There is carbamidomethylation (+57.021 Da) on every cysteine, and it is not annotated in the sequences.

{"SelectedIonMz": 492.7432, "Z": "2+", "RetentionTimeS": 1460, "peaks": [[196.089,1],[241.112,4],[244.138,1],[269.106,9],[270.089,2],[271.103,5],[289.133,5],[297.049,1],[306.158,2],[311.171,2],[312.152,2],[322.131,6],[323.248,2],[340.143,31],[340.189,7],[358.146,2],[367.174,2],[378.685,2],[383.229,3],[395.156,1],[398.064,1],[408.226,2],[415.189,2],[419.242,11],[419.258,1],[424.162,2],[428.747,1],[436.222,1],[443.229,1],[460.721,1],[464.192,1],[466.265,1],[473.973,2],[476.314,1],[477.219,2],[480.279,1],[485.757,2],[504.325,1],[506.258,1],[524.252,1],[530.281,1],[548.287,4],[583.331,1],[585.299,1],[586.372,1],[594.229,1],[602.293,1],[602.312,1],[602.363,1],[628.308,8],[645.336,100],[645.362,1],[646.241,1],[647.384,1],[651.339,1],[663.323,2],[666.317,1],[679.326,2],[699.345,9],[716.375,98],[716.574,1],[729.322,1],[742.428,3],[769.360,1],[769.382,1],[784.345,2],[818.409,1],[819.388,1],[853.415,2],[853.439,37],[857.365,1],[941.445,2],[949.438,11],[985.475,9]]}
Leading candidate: MHAPELMR (99%)
Modified residues: none | Chemical formula: C41H69N13O11S2 | Share of listed intensity explained: 77% | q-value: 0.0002 | Taxon: Caulobacter vibrioides | Observed mass: 983.472 Da
Fragment matches:
241.112 a(2)
269.106 b(2)
289.133 y(2)-NH3
306.158 y(2)
312.152 a(3)
322.131 b(3)-H2O
340.143 b(3)
340.189 int PEL
419.242 y(3)
530.281 y(4)-H2O
548.287 y(4)
628.308 y(5)-NH3
645.336 y(5)
679.326 b(6)
699.345 y(6)-NH3
716.375 y(6)
853.439 y(7)

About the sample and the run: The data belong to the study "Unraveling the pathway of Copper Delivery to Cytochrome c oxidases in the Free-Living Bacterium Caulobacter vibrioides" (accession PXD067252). The sample was prepared from Caulobacter vibrioides NA1000. Sample details: strain: NA1000; material: whole cells. Digested with trypsin. These spectra were measured on timsTOF Pro.